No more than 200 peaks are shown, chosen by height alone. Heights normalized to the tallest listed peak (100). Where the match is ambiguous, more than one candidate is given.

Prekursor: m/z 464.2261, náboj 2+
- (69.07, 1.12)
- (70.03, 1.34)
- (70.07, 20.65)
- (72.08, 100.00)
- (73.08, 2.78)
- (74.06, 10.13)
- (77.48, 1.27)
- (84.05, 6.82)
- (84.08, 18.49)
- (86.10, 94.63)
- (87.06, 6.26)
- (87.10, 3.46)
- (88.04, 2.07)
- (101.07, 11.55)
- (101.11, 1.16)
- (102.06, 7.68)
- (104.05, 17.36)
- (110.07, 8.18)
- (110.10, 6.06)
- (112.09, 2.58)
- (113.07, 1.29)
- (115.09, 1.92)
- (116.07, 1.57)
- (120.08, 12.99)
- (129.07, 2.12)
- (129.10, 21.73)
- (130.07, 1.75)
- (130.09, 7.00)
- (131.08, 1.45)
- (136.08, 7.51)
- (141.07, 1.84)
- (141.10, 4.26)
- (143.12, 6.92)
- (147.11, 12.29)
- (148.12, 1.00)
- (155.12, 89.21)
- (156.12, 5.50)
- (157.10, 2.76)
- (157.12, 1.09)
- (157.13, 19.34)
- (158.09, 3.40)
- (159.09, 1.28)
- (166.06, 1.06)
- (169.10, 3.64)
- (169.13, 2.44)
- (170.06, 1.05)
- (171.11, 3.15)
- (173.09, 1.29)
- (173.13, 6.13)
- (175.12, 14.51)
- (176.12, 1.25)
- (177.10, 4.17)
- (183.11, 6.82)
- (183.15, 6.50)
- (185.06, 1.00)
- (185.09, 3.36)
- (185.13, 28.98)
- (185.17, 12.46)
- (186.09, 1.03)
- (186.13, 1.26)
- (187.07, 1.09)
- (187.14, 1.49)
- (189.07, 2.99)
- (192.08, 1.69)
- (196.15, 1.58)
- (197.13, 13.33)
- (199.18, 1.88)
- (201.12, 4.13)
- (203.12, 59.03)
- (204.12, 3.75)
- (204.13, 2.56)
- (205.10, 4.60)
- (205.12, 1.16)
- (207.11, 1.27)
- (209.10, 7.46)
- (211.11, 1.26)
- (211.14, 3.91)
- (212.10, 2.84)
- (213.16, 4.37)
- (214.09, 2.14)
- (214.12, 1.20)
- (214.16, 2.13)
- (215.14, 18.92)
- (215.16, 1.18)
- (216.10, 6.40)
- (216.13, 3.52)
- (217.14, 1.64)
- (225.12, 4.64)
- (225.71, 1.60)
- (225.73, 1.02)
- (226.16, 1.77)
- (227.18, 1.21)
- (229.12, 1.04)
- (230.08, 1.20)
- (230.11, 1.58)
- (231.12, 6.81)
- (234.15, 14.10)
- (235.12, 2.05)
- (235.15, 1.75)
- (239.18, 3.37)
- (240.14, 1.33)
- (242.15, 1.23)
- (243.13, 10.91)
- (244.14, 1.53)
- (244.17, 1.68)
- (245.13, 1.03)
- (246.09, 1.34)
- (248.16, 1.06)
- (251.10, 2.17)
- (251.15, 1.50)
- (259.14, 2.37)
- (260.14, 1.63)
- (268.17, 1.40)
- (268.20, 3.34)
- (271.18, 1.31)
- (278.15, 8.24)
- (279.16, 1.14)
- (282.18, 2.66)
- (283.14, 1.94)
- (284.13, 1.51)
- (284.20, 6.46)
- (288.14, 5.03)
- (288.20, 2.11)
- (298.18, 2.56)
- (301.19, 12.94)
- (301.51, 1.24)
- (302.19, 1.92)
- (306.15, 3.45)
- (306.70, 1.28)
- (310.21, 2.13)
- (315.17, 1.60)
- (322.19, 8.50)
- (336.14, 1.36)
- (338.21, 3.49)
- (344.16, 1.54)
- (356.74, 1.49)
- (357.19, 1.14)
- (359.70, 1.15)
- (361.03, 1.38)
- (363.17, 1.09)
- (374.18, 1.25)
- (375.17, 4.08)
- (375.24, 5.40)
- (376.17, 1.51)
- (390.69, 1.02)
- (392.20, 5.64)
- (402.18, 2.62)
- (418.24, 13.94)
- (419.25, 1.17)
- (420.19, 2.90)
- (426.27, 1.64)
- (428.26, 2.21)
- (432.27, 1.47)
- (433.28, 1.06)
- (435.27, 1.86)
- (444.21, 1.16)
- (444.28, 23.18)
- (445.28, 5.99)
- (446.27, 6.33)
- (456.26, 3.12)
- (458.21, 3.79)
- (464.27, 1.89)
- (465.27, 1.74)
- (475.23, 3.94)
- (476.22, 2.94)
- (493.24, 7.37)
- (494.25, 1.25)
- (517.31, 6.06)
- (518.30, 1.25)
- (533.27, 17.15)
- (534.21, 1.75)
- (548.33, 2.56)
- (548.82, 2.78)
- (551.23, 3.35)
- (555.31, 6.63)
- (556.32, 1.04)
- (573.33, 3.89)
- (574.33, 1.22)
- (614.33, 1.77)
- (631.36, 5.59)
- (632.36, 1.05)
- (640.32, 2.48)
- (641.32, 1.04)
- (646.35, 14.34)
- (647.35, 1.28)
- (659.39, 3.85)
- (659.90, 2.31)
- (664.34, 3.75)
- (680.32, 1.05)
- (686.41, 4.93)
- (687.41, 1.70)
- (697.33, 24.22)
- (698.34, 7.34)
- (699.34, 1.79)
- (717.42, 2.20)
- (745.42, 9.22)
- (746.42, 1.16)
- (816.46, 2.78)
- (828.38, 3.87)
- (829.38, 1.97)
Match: VMGFTNMK, probability 99%
Formula: C40H66N10O11S2
Monoisotopic mass: 926.4354 Da
Intensity explained: 31%
Taxon: Streptomyces peucetius
Precursor neutral mass: 926.438 Da
Peak assignments: 147.11 y1 +K; 278.15 y2 +M; 392.20 y3 +N; 493.24 y4 +T; 640.32 y5 +F; 697.33 y6 +G; 828.38 y7 +M; 231.12 b2 +VM; 288.14 b3 +G; 129.10 y1-H2O; 130.09 y1-NH3; 260.14 y2-H2O; 374.18 y3-H2O; 375.17 y3-NH3; 475.23 y4-H2O; 476.22 y4-NH3; 203.12 a2; 306.15 internal GFT; 336.14 internal MGF; 363.17 internal FTN; 420.19 internal GFTN; 72.08 imm. V; 74.06 imm. T; 84.08 imm. K-NH3; 87.06 imm. N; 101.11 imm. K; 104.05 imm. M; 120.08 imm. F; 73.08 imm. V 13C; 148.12 y1 13C; 204.12 a2 13C; 279.16 y2 13C; 376.17 y3-NH3 13C; 494.25 y4 13C; 641.32 y5 13C; 698.34 y6 13C; 699.34 y6 13C2; 829.38 y7 13C

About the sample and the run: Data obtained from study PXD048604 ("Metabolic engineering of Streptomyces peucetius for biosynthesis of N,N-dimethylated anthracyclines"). The sample is from Streptomyces peucetius subsp. caesius. The digesting enzyme was trypsin. Tandem mass spectra were obtained on Q Exactive HF by means of HCD fragmentation.